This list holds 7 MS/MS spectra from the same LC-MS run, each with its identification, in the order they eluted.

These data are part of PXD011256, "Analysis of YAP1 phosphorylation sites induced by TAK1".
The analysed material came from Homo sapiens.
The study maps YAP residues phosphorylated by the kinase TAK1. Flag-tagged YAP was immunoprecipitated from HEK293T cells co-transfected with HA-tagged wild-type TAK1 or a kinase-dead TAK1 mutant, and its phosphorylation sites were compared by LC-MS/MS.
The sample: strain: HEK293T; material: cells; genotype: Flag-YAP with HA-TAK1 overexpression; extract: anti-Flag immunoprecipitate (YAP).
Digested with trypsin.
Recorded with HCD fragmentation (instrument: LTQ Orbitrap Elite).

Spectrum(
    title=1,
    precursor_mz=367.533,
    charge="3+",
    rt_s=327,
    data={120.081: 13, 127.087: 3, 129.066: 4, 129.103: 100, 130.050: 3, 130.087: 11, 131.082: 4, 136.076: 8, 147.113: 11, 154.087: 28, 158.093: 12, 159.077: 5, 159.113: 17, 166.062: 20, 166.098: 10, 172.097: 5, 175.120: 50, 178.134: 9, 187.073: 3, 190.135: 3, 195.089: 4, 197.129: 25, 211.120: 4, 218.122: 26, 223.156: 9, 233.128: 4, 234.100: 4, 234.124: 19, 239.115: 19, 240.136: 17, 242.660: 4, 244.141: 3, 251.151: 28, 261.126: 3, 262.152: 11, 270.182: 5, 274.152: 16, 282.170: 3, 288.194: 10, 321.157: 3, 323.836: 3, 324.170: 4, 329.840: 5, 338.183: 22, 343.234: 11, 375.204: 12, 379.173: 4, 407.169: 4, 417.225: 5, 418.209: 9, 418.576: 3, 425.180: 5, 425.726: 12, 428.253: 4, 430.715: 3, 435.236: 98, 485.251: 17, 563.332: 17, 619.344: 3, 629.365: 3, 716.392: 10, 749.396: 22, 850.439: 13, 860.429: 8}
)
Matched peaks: {"435.236": "y3", "175.120": "y1", "251.151": "b2", "218.122": "y3^2+", "338.183": "y2", "749.396": "y6", "239.115": "HT internal", "485.251": "y8-18^2+", "563.332": "y4", "850.439": "y7", "375.204": "y6^2+", "425.726": "y7^2+", "158.093": "y1-17", "418.209": "y3-17", "223.156": "a2", "136.076": "imm. Y", "329.840": "y8^3+", "417.225": "y3-18", "425.180": "HTGE internal", "159.077": "TG internal", "131.082": "TG-28 internal", "233.128": "PY-28 internal", "211.120": "HT-28 internal", "261.126": "PY internal", "282.170": "y4^2+", "321.157": "y2-17", "187.073": "GE internal"}
Putative peptide: IHTGEKPYR 90%

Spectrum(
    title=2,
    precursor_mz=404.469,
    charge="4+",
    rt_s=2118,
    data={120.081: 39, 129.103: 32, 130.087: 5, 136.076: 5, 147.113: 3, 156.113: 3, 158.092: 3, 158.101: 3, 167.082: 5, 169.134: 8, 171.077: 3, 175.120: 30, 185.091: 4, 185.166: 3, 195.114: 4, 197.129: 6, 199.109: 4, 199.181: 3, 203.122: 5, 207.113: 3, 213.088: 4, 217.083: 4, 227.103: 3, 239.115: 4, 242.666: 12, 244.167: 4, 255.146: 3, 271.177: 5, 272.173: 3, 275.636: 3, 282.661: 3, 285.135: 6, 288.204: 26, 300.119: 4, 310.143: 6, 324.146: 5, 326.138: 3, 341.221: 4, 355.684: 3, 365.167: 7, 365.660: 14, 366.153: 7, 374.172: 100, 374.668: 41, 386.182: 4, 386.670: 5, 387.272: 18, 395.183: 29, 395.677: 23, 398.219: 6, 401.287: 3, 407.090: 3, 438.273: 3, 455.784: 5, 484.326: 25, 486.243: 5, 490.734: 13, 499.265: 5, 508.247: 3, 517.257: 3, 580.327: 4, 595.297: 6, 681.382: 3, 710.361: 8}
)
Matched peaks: {"120.081": "imm. F", "175.120": "y1", "288.204": "y2", "484.326": "y4", "387.272": "y3", "242.666": "y4^2+", "398.219": "b3", "271.177": "y2-17", "499.265": "b4", "580.327": "b5-18", "386.182": "FHT internal", "158.092": "y1-17"}
Putative peptide: IFHTVTTTDDPVIR 90%

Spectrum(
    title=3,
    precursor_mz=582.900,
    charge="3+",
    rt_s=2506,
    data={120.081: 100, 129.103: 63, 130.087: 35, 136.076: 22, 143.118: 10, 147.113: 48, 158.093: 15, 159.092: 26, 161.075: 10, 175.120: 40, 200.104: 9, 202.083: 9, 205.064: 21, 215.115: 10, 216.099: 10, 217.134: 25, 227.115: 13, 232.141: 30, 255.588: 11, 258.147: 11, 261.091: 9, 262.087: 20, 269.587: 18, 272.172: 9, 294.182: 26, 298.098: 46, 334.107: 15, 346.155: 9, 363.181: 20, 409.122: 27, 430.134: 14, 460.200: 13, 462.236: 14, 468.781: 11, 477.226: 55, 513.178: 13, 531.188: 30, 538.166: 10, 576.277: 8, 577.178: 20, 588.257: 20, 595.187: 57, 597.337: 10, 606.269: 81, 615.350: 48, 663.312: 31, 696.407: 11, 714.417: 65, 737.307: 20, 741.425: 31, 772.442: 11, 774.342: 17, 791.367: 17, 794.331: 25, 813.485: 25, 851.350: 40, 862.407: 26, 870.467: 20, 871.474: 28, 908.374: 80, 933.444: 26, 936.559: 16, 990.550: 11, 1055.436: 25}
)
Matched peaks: {"120.081": "imm. F", "606.269": "y5", "908.374": "y9", "595.187": "b6", "477.226": "y4", "175.120": "y1", "851.350": "y8", "232.141": "y2", "531.188": "b6-64", "409.122": "b4", "1055.436": "y10", "794.331": "y7", "205.064": "b2", "577.178": "b6-18", "737.307": "y6", "363.181": "y3", "588.257": "y5-18", "262.087": "b3", "158.093": "y1-17", "334.107": "GM(+15.99)E internal", "460.200": "y4-17", "538.166": "b5", "215.115": "y2-17", "346.155": "y3-17", "261.091": "ME internal"}
Putative peptide: M(+15.99)GGM(+15.99)EGPFGGGMENMGR 90%
Looks chimeric with: KTNLSAVVAAQSNWEK (3+), giving y1 147.113, y3 462.236, y4 576.277, b6 615.350, y5 663.312, b7 714.417, y6 791.367, b8 813.485, y7 862.407, y8 933.444

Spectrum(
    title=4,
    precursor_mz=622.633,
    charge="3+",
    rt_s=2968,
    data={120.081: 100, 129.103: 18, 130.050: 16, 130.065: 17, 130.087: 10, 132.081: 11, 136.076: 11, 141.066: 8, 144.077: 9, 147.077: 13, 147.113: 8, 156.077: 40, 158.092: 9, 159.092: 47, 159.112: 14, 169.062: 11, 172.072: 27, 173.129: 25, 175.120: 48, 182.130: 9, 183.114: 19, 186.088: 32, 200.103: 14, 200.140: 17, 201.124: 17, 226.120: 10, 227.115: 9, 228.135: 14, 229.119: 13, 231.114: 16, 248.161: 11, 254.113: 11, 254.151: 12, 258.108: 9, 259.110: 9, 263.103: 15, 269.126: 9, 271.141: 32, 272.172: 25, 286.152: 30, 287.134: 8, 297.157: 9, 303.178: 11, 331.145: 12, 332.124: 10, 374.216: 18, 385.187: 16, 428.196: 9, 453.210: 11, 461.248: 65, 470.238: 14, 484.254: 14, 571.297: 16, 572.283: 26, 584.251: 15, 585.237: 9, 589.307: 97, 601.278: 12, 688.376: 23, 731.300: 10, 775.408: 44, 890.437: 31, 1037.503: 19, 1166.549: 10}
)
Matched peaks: {"120.081": "imm. F", "589.307": "y5", "461.248": "y4", "175.120": "y1", "775.408": "y7", "271.141": "b3", "890.437": "y8", "286.152": "y2-17", "172.072": "b2", "572.283": "y5-17", "688.376": "y6", "1037.503": "y9", "374.216": "y3", "200.140": "VQ-28 internal", "201.124": "VE-28 internal", "571.297": "y5-18", "263.103": "FD internal", "584.251": "b6-17", "228.135": "VQ internal", "470.238": "b5", "200.103": "QA internal", "229.119": "VE internal", "601.278": "b6", "331.145": "QAM internal", "303.178": "y2", "453.210": "b5-17", "254.113": "b3-17", "1166.549": "y10", "269.126": "QSA-18 internal", "144.077": "a2", "158.092": "y1-17", "287.134": "QSA internal"}
Putative peptide: NGVQAMVEFDSVQSAQR 99%

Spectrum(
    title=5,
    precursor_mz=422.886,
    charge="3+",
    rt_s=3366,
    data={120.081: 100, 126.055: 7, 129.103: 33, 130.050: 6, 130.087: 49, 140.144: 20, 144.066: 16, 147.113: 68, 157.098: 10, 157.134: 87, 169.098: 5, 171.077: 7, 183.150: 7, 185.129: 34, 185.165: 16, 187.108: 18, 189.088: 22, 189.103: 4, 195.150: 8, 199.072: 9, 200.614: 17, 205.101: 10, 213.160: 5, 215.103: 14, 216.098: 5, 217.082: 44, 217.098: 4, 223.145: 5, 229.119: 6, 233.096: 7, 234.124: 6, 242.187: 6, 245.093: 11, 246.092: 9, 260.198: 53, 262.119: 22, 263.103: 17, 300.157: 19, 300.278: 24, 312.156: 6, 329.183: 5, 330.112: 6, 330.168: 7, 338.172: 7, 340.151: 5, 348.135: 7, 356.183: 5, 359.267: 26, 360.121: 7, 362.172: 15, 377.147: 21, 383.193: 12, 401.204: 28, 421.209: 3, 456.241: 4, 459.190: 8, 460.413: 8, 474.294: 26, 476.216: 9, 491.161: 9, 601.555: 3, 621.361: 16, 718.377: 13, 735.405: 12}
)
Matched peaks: {"120.081": "imm. F", "157.134": "a2", "147.113": "y1", "260.198": "y2", "130.087": "y1-17", "217.082": "DT internal", "185.129": "b2", "129.103": "y1-18", "401.204": "b4", "474.294": "y4", "359.267": "y3", "262.119": "NF internal", "189.088": "DT-28 internal", "377.147": "NFD internal", "300.157": "b3", "187.108": "DV-28 internal", "263.103": "FD internal", "185.165": "VI-28 internal", "621.361": "y5", "362.172": "FDV internal", "215.103": "DV internal", "718.377": "y6-17", "735.405": "y6", "383.193": "b4-18", "205.101": "TM-28 internal", "246.092": "MN internal", "199.072": "DT-18 internal", "476.216": "NFDV internal", "233.096": "TM internal", "330.168": "LDT internal", "234.124": "NF-28 internal", "312.156": "LDT-18 internal", "242.187": "y2-18", "229.119": "LD internal", "213.160": "VI internal"}
Putative peptide: ALDTMNFDVIK 99%

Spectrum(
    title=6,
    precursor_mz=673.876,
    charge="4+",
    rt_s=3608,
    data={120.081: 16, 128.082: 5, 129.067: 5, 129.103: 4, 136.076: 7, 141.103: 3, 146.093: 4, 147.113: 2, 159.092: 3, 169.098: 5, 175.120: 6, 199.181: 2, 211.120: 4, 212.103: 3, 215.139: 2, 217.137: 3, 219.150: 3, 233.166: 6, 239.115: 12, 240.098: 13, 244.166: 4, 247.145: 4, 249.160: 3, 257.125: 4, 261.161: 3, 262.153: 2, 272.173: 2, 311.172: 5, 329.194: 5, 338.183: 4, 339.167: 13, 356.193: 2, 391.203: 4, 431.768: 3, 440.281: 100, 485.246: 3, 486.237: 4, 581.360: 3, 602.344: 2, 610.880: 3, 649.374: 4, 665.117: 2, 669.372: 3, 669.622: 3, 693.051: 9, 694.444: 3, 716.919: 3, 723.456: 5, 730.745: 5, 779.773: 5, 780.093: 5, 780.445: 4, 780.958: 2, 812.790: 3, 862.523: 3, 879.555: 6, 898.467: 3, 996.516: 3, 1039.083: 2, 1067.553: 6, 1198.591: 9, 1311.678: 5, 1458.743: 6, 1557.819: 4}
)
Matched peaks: {"440.281": "y8^2+", "120.081": "imm. F", "339.167": "b3-17", "240.098": "b2-17", "239.115": "b2-18", "693.051": "y19^3+", "175.120": "y1", "233.166": "FI-28 internal", "879.555": "y8", "329.194": "y3", "779.773": "y21^3+", "169.098": "PA internal", "730.745": "y20^3+", "486.237": "b4-17", "247.145": "VF internal", "649.374": "y18^3+", "338.183": "b3-18", "257.125": "b2", "219.150": "VF-28 internal", "898.467": "b16-18^2+", "862.523": "y8-17", "431.768": "y8-17^2+", "261.161": "FI internal", "669.372": "precursor-18^4+", "812.790": "y22^3+", "141.103": "PA-28 internal", "716.919": "y13^2+", "485.246": "b4-18", "610.880": "y11^2+", "669.622": "precursor-17^4+", "694.444": "y6-17", "581.360": "y5-17", "356.193": "b3", "1039.083": "y19^2+"}
Putative peptide: QQVFIMAATNRPDIIDPAILRPGR 90%

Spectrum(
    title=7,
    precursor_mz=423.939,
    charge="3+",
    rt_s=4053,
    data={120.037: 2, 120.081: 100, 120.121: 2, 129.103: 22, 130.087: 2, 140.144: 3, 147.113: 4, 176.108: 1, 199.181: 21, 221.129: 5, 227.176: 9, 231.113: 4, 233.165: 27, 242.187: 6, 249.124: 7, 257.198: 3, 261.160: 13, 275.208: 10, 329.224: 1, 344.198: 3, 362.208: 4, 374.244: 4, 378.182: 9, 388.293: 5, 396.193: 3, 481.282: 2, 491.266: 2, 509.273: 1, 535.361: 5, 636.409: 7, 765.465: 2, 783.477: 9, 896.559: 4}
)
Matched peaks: {"120.081": "imm. F", "233.165": "a2", "129.103": "y1-18", "199.181": "LL-28 internal", "261.160": "b2", "275.208": "y2", "783.477": "y6", "227.176": "LL internal", "378.182": "FTF-18 internal", "636.409": "y5", "249.124": "FT internal", "242.187": "LK internal", "535.361": "y4", "221.129": "FT-28 internal", "388.293": "y3", "374.244": "b3", "147.113": "y1", "896.559": "y7", "362.208": "LFT internal", "231.113": "FT-18 internal", "396.193": "FTF internal", "257.198": "y2-18", "344.198": "LFT-18 internal", "130.087": "y1-17", "765.465": "y6-18", "509.273": "LFTF internal"}
Putative peptide: FLLLFTFLKK 99%